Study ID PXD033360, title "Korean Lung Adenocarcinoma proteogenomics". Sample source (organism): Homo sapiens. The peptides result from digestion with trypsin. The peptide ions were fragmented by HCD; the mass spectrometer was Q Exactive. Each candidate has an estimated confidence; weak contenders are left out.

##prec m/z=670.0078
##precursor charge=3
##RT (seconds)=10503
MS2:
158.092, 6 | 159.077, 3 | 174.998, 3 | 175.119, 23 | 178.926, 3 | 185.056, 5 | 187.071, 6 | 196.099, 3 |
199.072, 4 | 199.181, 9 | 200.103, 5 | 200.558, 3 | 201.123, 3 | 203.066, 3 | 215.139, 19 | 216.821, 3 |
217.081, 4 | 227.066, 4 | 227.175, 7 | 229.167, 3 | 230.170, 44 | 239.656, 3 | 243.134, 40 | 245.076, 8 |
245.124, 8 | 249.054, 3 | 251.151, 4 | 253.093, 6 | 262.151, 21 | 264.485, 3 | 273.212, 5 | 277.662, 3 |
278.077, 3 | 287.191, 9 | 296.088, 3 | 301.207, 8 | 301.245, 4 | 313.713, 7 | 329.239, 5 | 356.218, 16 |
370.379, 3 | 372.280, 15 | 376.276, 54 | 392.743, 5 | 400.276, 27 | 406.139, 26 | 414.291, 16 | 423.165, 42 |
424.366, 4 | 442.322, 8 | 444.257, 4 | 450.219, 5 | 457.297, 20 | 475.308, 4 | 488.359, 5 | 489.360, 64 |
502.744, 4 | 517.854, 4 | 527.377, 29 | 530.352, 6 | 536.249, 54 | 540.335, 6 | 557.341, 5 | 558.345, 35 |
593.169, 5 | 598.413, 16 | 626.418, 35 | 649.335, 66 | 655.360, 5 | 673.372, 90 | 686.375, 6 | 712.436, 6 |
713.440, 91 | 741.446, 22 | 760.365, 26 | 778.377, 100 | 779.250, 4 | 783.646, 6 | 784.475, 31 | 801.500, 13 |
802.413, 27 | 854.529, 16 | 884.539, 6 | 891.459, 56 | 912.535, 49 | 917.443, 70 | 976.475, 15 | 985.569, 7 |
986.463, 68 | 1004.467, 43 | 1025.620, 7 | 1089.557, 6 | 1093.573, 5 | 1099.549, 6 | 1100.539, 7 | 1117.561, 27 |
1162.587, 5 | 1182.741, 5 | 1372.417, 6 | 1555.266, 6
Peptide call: unidentified
Precursor neutral mass: 2007.002 Da